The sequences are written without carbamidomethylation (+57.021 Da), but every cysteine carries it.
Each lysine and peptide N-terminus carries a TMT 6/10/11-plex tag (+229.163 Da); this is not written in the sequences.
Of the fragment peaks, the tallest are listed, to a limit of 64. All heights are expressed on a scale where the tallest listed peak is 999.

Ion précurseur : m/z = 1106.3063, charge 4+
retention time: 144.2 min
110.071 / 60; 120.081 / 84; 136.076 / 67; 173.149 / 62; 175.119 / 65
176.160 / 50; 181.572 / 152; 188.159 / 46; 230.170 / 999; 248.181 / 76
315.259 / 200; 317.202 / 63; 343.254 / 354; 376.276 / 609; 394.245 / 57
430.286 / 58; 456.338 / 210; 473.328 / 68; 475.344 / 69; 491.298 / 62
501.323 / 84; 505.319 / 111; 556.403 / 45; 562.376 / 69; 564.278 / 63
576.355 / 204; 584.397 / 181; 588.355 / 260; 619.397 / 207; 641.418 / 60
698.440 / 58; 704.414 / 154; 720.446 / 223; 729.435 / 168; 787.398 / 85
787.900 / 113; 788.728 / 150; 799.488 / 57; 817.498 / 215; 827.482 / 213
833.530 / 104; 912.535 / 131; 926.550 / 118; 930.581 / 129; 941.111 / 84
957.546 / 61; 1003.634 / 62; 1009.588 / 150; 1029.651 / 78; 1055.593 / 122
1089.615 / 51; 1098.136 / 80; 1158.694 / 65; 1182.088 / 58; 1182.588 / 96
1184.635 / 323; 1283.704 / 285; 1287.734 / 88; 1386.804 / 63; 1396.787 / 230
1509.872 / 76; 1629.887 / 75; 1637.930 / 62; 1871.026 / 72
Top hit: SLALDIDRDTEDQNRYLDGM[Oxidation]DSDFTSVTGLLTGSVK [90%]
Modified residues: oxidation on M20
Calculated monoisotopic mass: 4421.1950 Da
Matched intensity: 38%
Bond coverage: 14 of 35
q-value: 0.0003
Residues whose order the peaks leave open: L4-D5, I6-D7, R8-D12, Q13-D18, G19-T28, G29-L30
Peaks accounted for:
376.276 y1
475.344 y2
562.376 y3
619.397 y4
720.446 y5
833.530 y6
1003.634 y8
317.202 b1
430.286 b2
501.323 b3
729.435 b5
957.546 b7
787.398 b12^2+
1182.088 b18^2+
473.328 a3
120.081 Imm-F
136.076 Imm-Y
230.170 cleaved tag
787.900 b12^2+ iso1
1182.588 b18^2+ iso1

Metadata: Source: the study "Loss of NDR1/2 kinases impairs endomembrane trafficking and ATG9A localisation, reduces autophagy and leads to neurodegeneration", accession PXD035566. The sample was prepared from Mus musculus. Hippocampus lysis, trypsin digestion, TMT 10-plex labelling, pooling, C18 cleanup, sequential TiO2/Fe-NTA phosphoenrichment (flow-through for total proteome), high-pH reversed-phase fractionation; DDA on Orbitrap Eclipse with HCD MS2 or SPS MS3. Recorded for this sample: strain: C57BL/6J background; material: hippocampus; time: postnatal day 20; extract: total proteome (phospho-enrichment flow-through), high-pH reversed-phase fraction; tmt mix: 5 control and 5 Ndr1/2 double knockout hippocampi; fraction: high-pH fraction 4. The digestion used trypsin. Acquired on Orbitrap Eclipse with HCD.